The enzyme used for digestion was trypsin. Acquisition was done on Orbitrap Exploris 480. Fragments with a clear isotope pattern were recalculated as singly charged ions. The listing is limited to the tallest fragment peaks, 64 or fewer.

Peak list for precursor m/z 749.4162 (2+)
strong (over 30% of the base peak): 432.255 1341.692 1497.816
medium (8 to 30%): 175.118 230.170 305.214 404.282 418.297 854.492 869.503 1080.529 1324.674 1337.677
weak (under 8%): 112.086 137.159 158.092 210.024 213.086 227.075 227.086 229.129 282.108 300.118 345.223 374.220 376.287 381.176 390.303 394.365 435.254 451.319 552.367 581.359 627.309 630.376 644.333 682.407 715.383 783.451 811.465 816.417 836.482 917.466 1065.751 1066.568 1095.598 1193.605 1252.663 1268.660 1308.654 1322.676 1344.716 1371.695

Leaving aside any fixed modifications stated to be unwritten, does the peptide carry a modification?
Yes, specifically a TMTpro tag on the N-terminus.

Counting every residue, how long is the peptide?
Length: 11 residues.

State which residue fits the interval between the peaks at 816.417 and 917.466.
Subtraction gives 101.049, which matches the residue mass of threonine (T) (101.048).

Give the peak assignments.
112.086 is imm. R-NH3, 158.092 is y1-NH3, 175.118 is y1, 229.129 is y2-NH3, 282.108 is internal PDS-H2O, 300.118 is internal PDS, 305.214 is tag ion, 345.223 is y3, 390.303 is a1, 418.297 is b1, 432.255 is y4, 581.359 is b2, 627.309 is y6-NH3, 644.333 is y6, 682.407 is b3, 783.451 is b4, 816.417 is y8, 836.482 is b5-H2O, 854.492 is b5, 917.466 is y9, 1066.568 is b7, 1080.529 is y10, 1252.663 is b9, 1497.816 is prec

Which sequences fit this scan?
(tmtpro)-LYTTAPDSVAR
Match probability: 99%

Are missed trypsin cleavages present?
No missed sites.

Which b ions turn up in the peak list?
b1, b2, b3, b4, b5, b7 and b9.

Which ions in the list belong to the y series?
y1, y3, y4, y6, y8, y9 and y10.